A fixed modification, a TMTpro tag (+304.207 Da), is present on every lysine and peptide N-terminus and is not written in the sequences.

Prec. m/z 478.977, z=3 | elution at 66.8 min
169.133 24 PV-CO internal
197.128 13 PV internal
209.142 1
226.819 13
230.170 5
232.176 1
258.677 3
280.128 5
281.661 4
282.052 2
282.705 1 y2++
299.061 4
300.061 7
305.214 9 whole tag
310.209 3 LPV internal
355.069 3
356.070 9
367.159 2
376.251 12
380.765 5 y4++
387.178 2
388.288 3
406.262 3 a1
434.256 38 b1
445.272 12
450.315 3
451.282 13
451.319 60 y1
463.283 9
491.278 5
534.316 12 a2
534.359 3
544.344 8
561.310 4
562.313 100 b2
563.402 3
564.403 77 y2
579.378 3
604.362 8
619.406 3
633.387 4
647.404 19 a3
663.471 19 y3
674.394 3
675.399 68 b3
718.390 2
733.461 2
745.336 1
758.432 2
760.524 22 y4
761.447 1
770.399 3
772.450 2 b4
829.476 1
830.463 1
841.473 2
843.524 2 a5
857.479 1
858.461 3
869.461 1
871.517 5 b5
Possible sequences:
  EQLPVLK (prob. 98%)
Elemental formula: C54[13C]14H117N11[15N]4O17
Theoretical neutral mass: 1433.9103 Da
Cleavages seen: 6 of 6
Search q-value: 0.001
Measured neutral mass: 1433.909 Da
Stretches of unproven order: none

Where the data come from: Digested with trypsin. MS used: Orbitrap Fusion Lumos.